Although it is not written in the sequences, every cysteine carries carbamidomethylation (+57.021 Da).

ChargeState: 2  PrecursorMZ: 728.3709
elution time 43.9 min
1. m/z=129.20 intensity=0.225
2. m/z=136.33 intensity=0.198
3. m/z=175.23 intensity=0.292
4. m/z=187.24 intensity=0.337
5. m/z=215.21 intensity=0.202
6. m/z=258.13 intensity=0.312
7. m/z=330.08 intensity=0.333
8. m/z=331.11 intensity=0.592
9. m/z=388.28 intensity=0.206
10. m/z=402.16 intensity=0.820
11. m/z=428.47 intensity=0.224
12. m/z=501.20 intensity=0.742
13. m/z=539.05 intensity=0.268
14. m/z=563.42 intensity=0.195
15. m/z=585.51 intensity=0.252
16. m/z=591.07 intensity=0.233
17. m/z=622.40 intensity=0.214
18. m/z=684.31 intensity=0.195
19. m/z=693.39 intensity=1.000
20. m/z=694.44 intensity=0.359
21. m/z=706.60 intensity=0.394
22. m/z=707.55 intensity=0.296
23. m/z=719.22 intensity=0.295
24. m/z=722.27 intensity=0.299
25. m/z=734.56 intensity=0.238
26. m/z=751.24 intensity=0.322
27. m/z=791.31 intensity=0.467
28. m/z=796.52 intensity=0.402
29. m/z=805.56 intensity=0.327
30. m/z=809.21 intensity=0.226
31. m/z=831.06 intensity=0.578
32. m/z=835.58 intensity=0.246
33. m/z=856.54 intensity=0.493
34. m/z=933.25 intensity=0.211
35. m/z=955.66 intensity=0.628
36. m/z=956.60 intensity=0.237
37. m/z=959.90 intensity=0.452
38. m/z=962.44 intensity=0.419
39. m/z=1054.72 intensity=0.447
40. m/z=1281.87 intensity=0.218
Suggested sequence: (carb)-TGEAVVYPAHGVGR
How sure: 0.85
Chemical formula: C63H98N20O20 | Backbone bonds with an ion: 6 of 13 | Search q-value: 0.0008 | Protein match: CarD family transcriptional regulator (BK022_12415, A0A1S1P0B5) | Protein positions: 17-30
Fragment ions: 136.33 (imm. Y), 175.23 (y1), 215.21 (y2-NH3), 331.11 (b3 or y3), 388.28 (y4), 402.16 (b4), 501.20 (b5), 563.42 (y11^2+ or b11^2+), 693.39 (y7), 694.44 (y7 isotope), 719.22 (prec-H2O^2+), 856.54 (y8), 955.66 (y9), 956.60 (y9 isotope), 1054.72 (y10), 1281.87 (b13)

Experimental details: organism=Methylorubrum extorquens PA1. Experimental condition: strain: PA1; material: bacterial cells. Enzymatic digestion was performed using trypsin. Tandem mass spectra were obtained on Orbitrap Fusion by means of HCD fragmentation. Fragments were measured at unit resolution, so match them within 0.5 m/z.